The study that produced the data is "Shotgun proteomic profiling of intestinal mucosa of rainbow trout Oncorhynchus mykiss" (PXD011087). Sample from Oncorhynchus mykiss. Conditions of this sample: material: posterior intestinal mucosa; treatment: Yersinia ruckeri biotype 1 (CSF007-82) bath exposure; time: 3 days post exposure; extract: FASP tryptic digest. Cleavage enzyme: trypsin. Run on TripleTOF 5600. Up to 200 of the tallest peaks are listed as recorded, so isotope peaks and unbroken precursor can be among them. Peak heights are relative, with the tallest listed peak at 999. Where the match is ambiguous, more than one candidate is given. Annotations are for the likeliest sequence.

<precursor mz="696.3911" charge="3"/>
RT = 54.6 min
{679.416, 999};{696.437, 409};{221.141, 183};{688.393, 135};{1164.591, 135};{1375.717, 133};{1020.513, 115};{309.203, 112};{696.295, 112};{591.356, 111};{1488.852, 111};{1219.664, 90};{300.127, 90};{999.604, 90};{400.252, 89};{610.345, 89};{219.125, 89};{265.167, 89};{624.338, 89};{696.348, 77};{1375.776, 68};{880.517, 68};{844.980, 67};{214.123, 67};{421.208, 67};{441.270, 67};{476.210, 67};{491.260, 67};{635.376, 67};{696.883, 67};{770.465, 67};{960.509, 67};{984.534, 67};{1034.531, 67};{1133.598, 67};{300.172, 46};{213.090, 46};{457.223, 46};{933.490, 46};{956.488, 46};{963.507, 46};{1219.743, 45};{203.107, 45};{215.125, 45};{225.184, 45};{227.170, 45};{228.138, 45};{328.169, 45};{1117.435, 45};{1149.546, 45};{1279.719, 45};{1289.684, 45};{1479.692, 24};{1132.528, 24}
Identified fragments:
y4: 400.252
y9: 999.604
y11: 1219.664
y11^2: 610.345
y13: 1375.776
y13^2: 688.393
y14: 1488.852
y16^2: 844.980
y17^2: 880.517
b2: 214.123
b3: 328.169
y8-NH3^2: 441.270
a3: 300.172
internal VGYT: 421.208
Best hit: VNNASLIGVGYTQTLRPGVK
Reliability: highly likely
Modified residues: none; Theoretical neutral mass: 2086.1535 Da; Mass error: -1.0 ppm; Backbone bonds with an ion: 8 of 19; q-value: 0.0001; Stretches of unproven order: V1-N2, S5-L6, G8-V9, G10-Y11, T12-R16, P17-K20